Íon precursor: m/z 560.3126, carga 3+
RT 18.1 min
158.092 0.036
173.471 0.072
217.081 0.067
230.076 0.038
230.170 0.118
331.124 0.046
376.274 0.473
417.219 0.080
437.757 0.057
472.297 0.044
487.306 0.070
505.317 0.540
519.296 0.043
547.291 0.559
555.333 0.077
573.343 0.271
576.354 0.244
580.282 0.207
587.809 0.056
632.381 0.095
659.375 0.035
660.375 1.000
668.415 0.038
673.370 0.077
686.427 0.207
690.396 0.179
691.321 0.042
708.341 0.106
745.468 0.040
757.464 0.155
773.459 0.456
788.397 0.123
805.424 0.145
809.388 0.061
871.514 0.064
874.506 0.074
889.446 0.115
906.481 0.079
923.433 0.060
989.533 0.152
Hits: {"[TMT6plex]-TSELLTDNAEK[TMT6plex]": "almost certain"}
Monoisotopic mass: 1677.9191 Da
Error: -1.8 ppm
Explained intensity: 73%
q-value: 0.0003
Taxon: Chaetomium thermophilum
Marked peaks:
158.092 0.036 unknown
173.471 0.072 unknown
217.081 0.067 int(SE)
230.076 0.038 int(DN)
230.170 0.118 intact tag
331.124 0.046 int(TDN)
376.274 0.473 y_1
417.219 0.080 unknown
437.757 0.057 unknown
472.297 0.044 unknown
487.306 0.070 y_2-18
505.317 0.540 y_2
519.296 0.043 a_3
547.291 0.559 b_3
555.333 0.077 unknown
573.343 0.271 unknown
576.354 0.244 y_3
580.282 0.207 unknown
587.809 0.056 unknown
632.381 0.095 a_4
659.375 0.035 unknown
660.375 1.000 b_4
668.415 0.038 unknown
673.370 0.077 y_4-17
686.427 0.207 unknown
690.396 0.179 y_4
691.321 0.042 unknown
708.341 0.106 unknown
745.468 0.040 a_5
757.464 0.155 unknown
773.459 0.456 b_5
788.397 0.123 y_5-17
805.424 0.145 y_5
809.388 0.061 unknown
871.514 0.064 unknown
874.506 0.074 b_6
889.446 0.115 y_6-17
906.481 0.079 unknown
923.433 0.060 unknown
989.533 0.152 b_7

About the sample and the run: Sample origin: Thermochaetoides thermophila. Recorded for this sample: strain: CGMCC 3.17990; material: mycelium; medium: CCM medium; time: 3 days growth; temperature: 30, 50 and 55 °C mixed in one TMT set; fraction: 6. The protein sample was treated with trypsin for digestion. Data were collected with HCD fragmentation on Q Exactive Plus.